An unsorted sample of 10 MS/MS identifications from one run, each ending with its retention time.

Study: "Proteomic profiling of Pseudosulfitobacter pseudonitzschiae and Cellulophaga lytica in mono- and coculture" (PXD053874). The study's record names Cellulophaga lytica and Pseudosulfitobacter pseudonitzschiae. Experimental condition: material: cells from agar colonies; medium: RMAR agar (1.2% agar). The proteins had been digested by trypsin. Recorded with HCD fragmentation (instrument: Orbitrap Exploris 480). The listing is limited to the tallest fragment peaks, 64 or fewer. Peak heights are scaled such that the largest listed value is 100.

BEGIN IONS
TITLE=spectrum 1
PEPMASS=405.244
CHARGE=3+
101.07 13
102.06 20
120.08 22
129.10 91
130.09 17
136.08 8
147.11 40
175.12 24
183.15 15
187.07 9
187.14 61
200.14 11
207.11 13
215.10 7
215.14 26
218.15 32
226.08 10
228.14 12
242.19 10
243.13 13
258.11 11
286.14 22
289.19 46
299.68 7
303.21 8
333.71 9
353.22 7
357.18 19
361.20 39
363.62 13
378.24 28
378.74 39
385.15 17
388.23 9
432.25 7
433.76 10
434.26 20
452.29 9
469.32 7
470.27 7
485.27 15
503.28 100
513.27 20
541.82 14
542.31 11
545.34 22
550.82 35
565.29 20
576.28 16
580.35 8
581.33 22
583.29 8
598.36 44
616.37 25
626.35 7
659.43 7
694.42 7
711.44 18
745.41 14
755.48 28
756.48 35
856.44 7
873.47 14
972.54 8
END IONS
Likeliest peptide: IKVQELVDAAK (99%)
Annotated peaks: 101.07 is Q immonium | 102.06 is E immonium | 129.10 is y1-H2O | 130.09 is y1-NH3 | 147.11 is y1 | 200.14 is y2-H2O | 218.15 is y2 | 242.19 is b2 | 258.11 is internal DAA | 286.14 is internal VDA | 289.19 is y3 | 299.68 is b5^2+ | 357.18 is internal VQE | 469.32 is b4 | 485.27 is y5-H2O | 503.28 is y5 | 541.82 is y10-H2O^2+ | 542.31 is y10-NH3^2+ | 550.82 is y10^2+ | 580.35 is b5-H2O | 581.33 is b5-NH3 | 598.36 is b5 | 616.37 is y6 | 694.42 is b6-NH3 | 711.44 is b6 | 745.41 is y7 | 856.44 is y8-NH3 | 873.47 is y8 | 972.54 is y9
tR = 24.7 min

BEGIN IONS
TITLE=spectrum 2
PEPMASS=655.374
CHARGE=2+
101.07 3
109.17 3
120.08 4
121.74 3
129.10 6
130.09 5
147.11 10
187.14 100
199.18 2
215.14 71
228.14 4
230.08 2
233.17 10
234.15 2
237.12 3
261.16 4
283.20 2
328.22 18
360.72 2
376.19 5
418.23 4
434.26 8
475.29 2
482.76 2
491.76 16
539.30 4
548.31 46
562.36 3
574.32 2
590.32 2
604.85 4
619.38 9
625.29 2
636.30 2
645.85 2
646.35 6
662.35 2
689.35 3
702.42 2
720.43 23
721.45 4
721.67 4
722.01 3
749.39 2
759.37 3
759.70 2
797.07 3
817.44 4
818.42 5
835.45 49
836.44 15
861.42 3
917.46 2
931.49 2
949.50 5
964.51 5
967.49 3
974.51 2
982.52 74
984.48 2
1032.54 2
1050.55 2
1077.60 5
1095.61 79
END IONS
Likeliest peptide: TILFDTGKSSIK (99%)
Annotated peaks: 120.08 is F immonium | 129.10 is y1-H2O | 130.09 is y1-NH3 | 147.11 is y1 | 187.14 is a2 | 215.14 is b2 | 233.17 is internal LF-CO | 261.16 is internal LF | 328.22 is b3 | 360.72 is y7^2+ | 376.19 is internal LFD | 418.23 is y8^2+ | 434.26 is y4 | 475.29 is b4 | 482.76 is y9-H2O^2+ | 491.76 is y9^2+ | 539.30 is y10-H2O^2+ | 548.31 is y10^2+ | 562.36 is y5 | 590.32 is b5 | 604.85 is y11^2+ | 619.38 is y6 | 702.42 is y7-H2O | 720.43 is y7 | 817.44 is y8-H2O | 818.42 is y8-NH3 | 835.45 is y8 | 964.51 is y9-H2O | 982.52 is y9 | 1032.54 is b10-H2O | 1050.55 is b10 | 1077.60 is y10-H2O | 1095.61 is y10
tR = 24.0 min

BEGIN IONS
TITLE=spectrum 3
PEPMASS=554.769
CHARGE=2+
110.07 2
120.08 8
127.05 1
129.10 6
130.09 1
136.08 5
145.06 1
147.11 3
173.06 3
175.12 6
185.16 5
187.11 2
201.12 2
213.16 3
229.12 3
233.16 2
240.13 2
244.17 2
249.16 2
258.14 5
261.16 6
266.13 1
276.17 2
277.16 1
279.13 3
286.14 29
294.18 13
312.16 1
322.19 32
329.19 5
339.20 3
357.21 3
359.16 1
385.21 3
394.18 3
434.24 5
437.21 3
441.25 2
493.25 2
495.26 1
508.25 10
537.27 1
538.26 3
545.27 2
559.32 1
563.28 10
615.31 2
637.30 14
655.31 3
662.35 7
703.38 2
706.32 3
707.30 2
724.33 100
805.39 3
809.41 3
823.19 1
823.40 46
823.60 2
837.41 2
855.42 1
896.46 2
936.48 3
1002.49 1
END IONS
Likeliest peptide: GDIVSEADFR (99%)
Annotated peaks: 120.08 is F immonium | 145.06 is a2 | 173.06 is b2 | 175.12 is y1 | 185.16 is internal IV-CO | 187.11 is internal VS | 201.12 is internal DI-CO | 213.16 is internal IV | 229.12 is internal DI | 258.14 is a3 | 286.14 is b3 | 322.19 is y2 | 357.21 is a4 | 385.21 is b4 | 437.21 is y3 | 508.25 is y4 | 637.30 is y5 | 706.32 is y6-H2O | 707.30 is y6-NH3 | 724.33 is y6 | 805.39 is y7-H2O | 823.40 is y7 | 936.48 is y8
Probable co-eluting peptide: AKNEPDISFVESATR (3+, m/z 555.28): 276.17 is y2 | 434.24 is y4 | 563.28 is y5 | 655.31 is b6 | 662.35 is y6 | 809.41 is y7 | 855.42 is b8 | 1002.49 is b9
tR = 26.4 min

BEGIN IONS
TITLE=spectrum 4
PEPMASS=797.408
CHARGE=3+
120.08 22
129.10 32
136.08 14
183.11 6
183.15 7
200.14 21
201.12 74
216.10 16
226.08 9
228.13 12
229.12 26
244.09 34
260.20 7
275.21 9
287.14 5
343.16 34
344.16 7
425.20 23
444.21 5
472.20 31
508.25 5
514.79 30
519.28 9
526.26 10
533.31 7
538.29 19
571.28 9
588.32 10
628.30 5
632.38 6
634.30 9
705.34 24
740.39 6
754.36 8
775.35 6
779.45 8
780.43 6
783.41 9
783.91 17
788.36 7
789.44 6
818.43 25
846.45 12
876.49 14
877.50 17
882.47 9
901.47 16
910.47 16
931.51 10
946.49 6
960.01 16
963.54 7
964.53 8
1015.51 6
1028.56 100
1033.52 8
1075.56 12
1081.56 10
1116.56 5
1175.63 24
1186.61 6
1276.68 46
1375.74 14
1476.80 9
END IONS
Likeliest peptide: DINEVQNTTVTFPIIADEDKK (99%)
Annotated peaks: 120.08 is F immonium | 129.10 is y1-H2O | 200.14 is internal IN-CO | 201.12 is a2 | 216.10 is internal NT | 226.08 is internal NE-H2O | 228.13 is internal IN | 229.12 is b2 | 244.09 is internal NE | 275.21 is y2 | 343.16 is b3 | 344.16 is internal QNT | 444.21 is a4 | 472.20 is b4 | 514.79 is y9^2+ | 519.28 is y4 | 571.28 is b5 | 588.32 is y10^2+ | 705.34 is y6 | 818.43 is y7 | 846.45 is y15^2+ | 901.47 is y16-H2O^2+ | 910.47 is y16^2+ | 931.51 is y8 | 960.01 is y17^2+ | 1028.56 is y9 | 1081.56 is y19^2+ | 1175.63 is y10 | 1276.68 is y11 | 1375.74 is y12 | 1476.80 is y13
tR = 33.5 min

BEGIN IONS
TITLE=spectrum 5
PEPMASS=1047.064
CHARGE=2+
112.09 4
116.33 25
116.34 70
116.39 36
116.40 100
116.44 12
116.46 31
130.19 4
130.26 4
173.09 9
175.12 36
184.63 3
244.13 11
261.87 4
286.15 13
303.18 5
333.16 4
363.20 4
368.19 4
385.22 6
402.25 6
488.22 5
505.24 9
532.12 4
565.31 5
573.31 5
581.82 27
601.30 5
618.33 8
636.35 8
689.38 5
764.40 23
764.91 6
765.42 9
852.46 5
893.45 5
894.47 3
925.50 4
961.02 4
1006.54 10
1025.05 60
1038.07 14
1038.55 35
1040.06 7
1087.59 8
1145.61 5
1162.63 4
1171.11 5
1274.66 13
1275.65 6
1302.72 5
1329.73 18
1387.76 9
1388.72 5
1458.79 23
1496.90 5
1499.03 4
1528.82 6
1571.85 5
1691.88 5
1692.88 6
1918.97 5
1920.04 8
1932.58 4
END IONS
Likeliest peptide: TAAFNIAIERLEQAYVQR (99%)
Annotated peaks: 112.09 is R-NH3 immonium | 173.09 is b2 | 175.12 is y1 | 244.13 is b3 | 286.15 is y2-NH3 | 303.18 is y2 | 333.16 is internal AFN | 385.22 is y3-NH3 | 402.25 is y3 | 488.22 is b5-NH3 | 505.24 is b5 | 565.31 is y4 | 573.31 is y9-NH3^2+ | 581.82 is y9^2+ | 601.30 is b6-NH3 | 618.33 is b6 | 636.35 is y5 | 764.40 is y6 | 764.91 is b14^2+ | 765.42 is b14^2+ M+1 | 893.45 is y7 | 925.50 is y15^2+ | 961.02 is y16^2+ | 1006.54 is y8 | 1038.07 is parent-H2O^2+ | 1038.55 is parent-NH3^2+ | 1087.59 is b10 | 1145.61 is y9-NH3 | 1162.63 is y9 | 1274.66 is y10-NH3 | 1329.73 is b12 | 1458.79 is y12-NH3 | 1528.82 is b14 | 1571.85 is y13-NH3 | 1691.88 is b15 | 1692.88 is b15 M+1
tR = 43.1 min

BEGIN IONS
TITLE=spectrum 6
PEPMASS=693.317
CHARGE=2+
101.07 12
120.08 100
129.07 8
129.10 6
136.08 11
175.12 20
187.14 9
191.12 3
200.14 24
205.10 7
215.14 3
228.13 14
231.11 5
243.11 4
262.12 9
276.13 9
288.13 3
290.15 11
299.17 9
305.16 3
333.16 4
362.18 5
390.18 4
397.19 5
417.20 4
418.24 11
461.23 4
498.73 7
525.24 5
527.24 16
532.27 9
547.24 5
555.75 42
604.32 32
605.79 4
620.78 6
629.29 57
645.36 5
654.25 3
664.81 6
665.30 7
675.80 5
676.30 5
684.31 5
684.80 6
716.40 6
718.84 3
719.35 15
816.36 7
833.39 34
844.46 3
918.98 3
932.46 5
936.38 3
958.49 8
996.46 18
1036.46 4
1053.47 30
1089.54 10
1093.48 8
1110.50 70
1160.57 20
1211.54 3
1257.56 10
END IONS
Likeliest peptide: GAFGGYNDWKDR (99%)
Annotated peaks: 101.07 is a2 | 120.08 is F immonium | 129.07 is b2 | 136.08 is Y immonium | 175.12 is y1 | 205.10 is internal FG | 262.12 is internal FGG | 276.13 is b3 | 290.15 is y2 | 305.16 is a4 | 333.16 is b4 | 362.18 is a5 | 390.18 is b5 | 417.20 is y6^2+ | 418.24 is y3 | 498.73 is y7^2+ | 527.24 is y8^2+ | 547.24 is y9-NH3^2+ | 555.75 is y9^2+ | 604.32 is y4 | 620.78 is y10-NH3^2+ | 629.29 is y10^2+ | 664.81 is y11^2+ | 684.31 is parent-H2O^2+ | 684.80 is parent-NH3^2+ | 719.35 is y5 | 816.36 is y6-NH3 | 833.39 is y6 | 996.46 is y7 | 1053.47 is y8 | 1093.48 is y9-NH3 | 1110.50 is y9 | 1257.56 is y10
tR = 23.1 min

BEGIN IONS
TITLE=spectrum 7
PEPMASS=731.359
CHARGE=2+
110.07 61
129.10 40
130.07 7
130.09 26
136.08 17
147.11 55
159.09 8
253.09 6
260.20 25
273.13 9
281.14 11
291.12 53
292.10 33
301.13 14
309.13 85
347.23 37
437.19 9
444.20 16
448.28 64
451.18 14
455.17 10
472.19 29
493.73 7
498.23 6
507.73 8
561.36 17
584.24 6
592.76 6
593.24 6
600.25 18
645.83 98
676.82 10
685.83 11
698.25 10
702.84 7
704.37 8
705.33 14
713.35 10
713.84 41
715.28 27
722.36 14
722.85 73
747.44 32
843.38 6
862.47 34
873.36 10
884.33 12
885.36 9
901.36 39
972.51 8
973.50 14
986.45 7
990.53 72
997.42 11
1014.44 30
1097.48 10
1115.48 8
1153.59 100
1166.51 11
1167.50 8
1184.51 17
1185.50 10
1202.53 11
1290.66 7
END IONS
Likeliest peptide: GNHYQDWITSIK (99%)
Annotated peaks: 110.07 is H immonium | 129.10 is y1-H2O | 130.09 is y1-NH3 | 136.08 is Y immonium | 147.11 is y1 | 159.09 is W immonium | 260.20 is y2 | 273.13 is internal HY-CO | 281.14 is a3 | 291.12 is b3-H2O | 292.10 is b3-NH3 | 301.13 is internal HY | 309.13 is b3 | 347.23 is y3 | 444.20 is a4 | 448.28 is y4 | 451.18 is b7^2+ | 455.17 is b4-NH3 | 472.19 is b4 | 507.73 is b8^2+ | 561.36 is y5 | 592.76 is b10-H2O^2+ | 600.25 is b5 | 645.83 is y10^2+ | 698.25 is b6-NH3 | 702.84 is y11^2+ | 715.28 is b6 | 722.36 is parent-H2O^2+ | 722.85 is parent-NH3^2+ | 747.44 is y6 | 862.47 is y7 | 884.33 is b7-NH3 | 901.36 is b7 | 972.51 is y8-H2O | 973.50 is y8-NH3 | 986.45 is a8 | 990.53 is y8 | 997.42 is b8-NH3 | 1014.44 is b8 | 1097.48 is b9-H2O | 1153.59 is y9 | 1184.51 is b10-H2O | 1185.50 is b10-NH3 | 1202.53 is b10 | 1290.66 is y10
tR = 29.5 min

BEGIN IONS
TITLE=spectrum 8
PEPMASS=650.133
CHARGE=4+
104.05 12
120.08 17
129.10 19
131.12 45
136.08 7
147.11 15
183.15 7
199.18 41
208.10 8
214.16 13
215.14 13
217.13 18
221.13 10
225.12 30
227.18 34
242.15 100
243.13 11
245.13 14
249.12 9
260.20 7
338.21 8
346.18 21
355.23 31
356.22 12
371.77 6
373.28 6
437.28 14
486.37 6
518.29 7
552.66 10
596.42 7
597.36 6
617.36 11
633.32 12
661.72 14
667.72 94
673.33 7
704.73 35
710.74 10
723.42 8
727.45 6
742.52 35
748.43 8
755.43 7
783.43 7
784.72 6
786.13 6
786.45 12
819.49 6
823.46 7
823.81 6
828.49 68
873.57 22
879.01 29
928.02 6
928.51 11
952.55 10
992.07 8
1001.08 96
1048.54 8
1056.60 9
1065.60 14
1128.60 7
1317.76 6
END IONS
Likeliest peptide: LQLLEPFTPIKDESLMGAKLLIK (99%)
Annotated peaks: 104.05 is M immonium | 120.08 is F immonium | 129.10 is y1-H2O | 147.11 is y1 | 199.18 is internal LL-CO | 214.16 is a2 | 215.14 is internal LE-CO | 217.13 is internal PF-CO | 221.13 is internal FT-CO | 225.12 is b2-NH3 | 227.18 is internal LL | 242.15 is b2 | 243.13 is internal LE | 245.13 is internal PF | 249.12 is internal FT | 260.20 is y2 | 338.21 is b3-NH3 | 346.18 is internal PFT | 355.23 is b3 | 356.22 is internal LLE | 371.77 is y7^2+ | 373.28 is y3 | 437.28 is y8^2+ | 486.37 is y4 | 552.66 is y15^3+ | 597.36 is b5 | 667.72 is y18^3+ | 704.73 is b19^3+ | 710.74 is y19^3+ | 723.42 is y13^2+ | 742.52 is y7 | 748.43 is y20^3+ | 786.13 is y21^3+ | 786.45 is y21^3+ M+1 | 819.49 is y15-H2O^2+ | 823.46 is b7-H2O | 828.49 is y15^2+ | 873.57 is y8 | 879.01 is y16^2+ | 928.51 is b16^2+ | 952.55 is y17^2+ | 992.07 is y18-H2O^2+ | 1001.08 is y18^2+ | 1056.60 is y19-H2O^2+ | 1065.60 is y19^2+ | 1317.76 is y12
tR = 43.2 min

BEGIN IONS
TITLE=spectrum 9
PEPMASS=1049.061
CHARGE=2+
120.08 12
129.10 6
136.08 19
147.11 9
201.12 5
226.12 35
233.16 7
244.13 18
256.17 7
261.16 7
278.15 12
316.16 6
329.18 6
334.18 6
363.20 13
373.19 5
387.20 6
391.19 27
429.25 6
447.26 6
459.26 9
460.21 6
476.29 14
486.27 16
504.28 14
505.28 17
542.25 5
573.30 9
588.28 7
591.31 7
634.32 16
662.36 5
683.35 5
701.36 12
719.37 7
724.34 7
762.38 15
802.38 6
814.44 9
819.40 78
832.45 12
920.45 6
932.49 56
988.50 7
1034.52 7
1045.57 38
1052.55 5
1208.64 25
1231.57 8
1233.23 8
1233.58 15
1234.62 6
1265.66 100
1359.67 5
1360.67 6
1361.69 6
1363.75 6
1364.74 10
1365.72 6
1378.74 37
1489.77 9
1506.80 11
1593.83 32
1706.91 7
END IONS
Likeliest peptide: GSVFLSQLGYIIGQENLMK (99%)
Annotated peaks: 120.08 is F immonium | 129.10 is y1-H2O | 136.08 is Y immonium | 147.11 is y1 | 201.12 is internal LS | 226.12 is b3-H2O | 233.16 is internal FL-CO | 244.13 is b3 | 261.16 is internal FL | 278.15 is y2 | 316.16 is internal SVF-H2O | 329.18 is internal LSQ | 334.18 is internal SVF | 363.20 is a4 | 373.19 is b4-H2O | 391.19 is b4 | 486.27 is b5-H2O | 504.28 is b5 | 505.28 is y4 | 573.30 is b6-H2O | 591.31 is b6 | 634.32 is y5 | 701.36 is b7-H2O | 719.37 is b7 | 762.38 is y6 | 802.38 is y7-NH3 | 814.44 is b8-H2O | 819.40 is y7 | 832.45 is b8 | 932.49 is y8 | 1045.57 is y9 | 1052.55 is b10 | 1208.64 is y10 | 1265.66 is y11 | 1378.74 is y12 | 1489.77 is y13-NH3 | 1506.80 is y13 | 1593.83 is y14
tR = 52.1 min

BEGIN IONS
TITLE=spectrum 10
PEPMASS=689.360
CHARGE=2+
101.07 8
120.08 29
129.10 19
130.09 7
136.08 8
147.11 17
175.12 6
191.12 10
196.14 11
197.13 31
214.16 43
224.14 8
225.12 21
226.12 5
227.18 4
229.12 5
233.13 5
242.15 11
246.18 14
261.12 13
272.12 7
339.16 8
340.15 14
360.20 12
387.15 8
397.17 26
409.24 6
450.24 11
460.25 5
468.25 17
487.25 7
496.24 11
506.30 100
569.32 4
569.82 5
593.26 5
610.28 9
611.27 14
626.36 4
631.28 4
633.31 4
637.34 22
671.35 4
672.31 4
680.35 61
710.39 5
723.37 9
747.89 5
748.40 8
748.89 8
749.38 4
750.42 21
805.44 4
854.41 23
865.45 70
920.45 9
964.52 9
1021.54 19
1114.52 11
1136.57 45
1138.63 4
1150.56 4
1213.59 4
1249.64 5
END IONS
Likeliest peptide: QLDGVDLMPYVK (99%)
Annotated peaks: 101.07 is a1 | 129.10 is y1-H2O | 130.09 is y1-NH3 | 136.08 is Y immonium | 147.11 is y1 | 214.16 is a2 | 224.14 is b2-H2O | 225.12 is b2-NH3 | 229.12 is internal LD | 233.13 is internal PY-CO | 242.15 is b2 | 246.18 is y2 | 261.12 is internal PY | 272.12 is internal DGV | 339.16 is b3-H2O | 340.15 is b3-NH3 | 387.15 is internal DGVD | 397.17 is b4-NH3 | 409.24 is y3 | 496.24 is b5-NH3 | 506.30 is y4 | 610.28 is b6-H2O | 611.27 is b6-NH3 | 637.34 is y5 | 680.35 is parent-H2O^2+ | 723.37 is b7-H2O | 750.42 is y6 | 854.41 is b8-H2O | 865.45 is y7 | 964.52 is y8 | 1021.54 is y9 | 1114.52 is b10-H2O | 1136.57 is y10 | 1213.59 is b11-H2O | 1249.64 is y11
tR = 35.9 min